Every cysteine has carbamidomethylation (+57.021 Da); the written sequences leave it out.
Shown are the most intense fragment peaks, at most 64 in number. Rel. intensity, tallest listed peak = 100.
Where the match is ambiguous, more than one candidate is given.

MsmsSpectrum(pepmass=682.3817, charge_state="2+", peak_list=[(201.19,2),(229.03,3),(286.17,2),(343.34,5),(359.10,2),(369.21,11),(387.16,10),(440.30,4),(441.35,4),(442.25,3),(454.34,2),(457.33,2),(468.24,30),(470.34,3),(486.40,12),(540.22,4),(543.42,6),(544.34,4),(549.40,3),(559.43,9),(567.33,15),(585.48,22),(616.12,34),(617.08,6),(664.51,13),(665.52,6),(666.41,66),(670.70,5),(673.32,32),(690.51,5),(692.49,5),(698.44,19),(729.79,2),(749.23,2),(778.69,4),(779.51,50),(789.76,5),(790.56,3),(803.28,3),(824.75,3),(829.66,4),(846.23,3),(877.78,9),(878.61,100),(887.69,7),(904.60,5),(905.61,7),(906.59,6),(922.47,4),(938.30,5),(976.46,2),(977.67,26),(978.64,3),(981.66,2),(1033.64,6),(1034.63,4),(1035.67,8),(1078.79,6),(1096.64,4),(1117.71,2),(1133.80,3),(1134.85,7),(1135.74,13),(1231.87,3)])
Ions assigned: 201.19 a2; 286.17 b3; 369.21 b4-H2O; 387.16 b4; 454.34 y4; 468.24 b5-H2O; 486.40 b5; 559.43 y11-H2O²⁺; 567.33 b6-H2O; 585.48 b6; 616.12 y12-H2O²⁺; 666.41 y6; 673.32 precursor-H2O²⁺; 698.44 b7; 779.51 y7; 878.61 y8; 977.67 y9; 978.64 y9 13C; 981.66 b10; 1078.79 y10; 1096.64 b11; 1117.71 y11-H2O; 1135.74 y11; 1231.87 y12-NH3
ID: DIGTVVLPDADLK(+8)
Confidence: 0.99
PTMs: a heavy SILAC label on K13
Molecular formula: C54[13C]6H102N12[15N]2O21
Cleavages seen: 9 of 12
Species: Staphylococcus aureus
Neutral mass: 1362.749 Da
Stretches of unproven order: D1-I2, P8-D9, L12-K13

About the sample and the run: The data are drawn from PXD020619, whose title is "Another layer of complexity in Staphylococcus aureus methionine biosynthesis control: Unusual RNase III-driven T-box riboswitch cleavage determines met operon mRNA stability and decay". The sample was taken from Staphylococcus aureus subsp. aureus str. Newman. Sample details: strain: Newman; material: cells; medium: chemically defined medium without methionine; treatment: methionine addition after methionine deprivation; dose: 10 mM methionine. Digestion protease: trypsin. Fragment m/z values are accurate only to about 0.5.